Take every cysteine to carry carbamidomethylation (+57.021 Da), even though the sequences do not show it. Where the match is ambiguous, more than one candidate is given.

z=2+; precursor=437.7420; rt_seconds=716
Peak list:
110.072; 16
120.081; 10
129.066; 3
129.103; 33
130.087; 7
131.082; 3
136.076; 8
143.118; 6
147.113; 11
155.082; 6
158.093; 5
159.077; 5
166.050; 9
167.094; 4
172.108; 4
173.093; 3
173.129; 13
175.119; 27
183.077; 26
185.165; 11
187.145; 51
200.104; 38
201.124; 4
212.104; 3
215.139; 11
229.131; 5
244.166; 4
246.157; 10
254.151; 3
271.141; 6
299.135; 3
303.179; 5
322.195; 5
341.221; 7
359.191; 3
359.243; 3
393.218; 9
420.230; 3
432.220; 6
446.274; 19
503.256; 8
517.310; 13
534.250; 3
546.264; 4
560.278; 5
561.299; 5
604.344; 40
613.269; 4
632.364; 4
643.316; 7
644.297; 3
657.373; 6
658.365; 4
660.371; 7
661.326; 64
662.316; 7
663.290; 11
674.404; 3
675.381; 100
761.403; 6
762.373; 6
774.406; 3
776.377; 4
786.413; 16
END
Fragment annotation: 175.119 y(1)+ | 246.157 y(2)+ | 359.243 y(3)+ | 446.274 y(4)+ | 517.310 y(5)+ | 604.344 y(6)+ | 675.381 y(7)+ | 200.104 b(2)+ | 271.141 b(3)+ | 158.093 y(1)-NH3+ | 229.131 y(2)-NH3+ | 657.373 y(7)-H2O+ | 786.413 y(8)-NH3+ | 393.218 y(8)-H2O++ | 183.077 b(2)-NH3+ | 172.108 a(2)+ | 131.082 internal AS-CO | 159.077 internal AS | 173.129 internal SI-CO | 201.124 internal SI
Suggested sequence: AQASASIAR
ID confidence: almost certain
Mods: none
Explained intensity: 48%
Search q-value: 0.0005

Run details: The proteins had been digested by trypsin. Mass spectrometer: Orbitrap Fusion Lumos. Fragmentation method: HCD.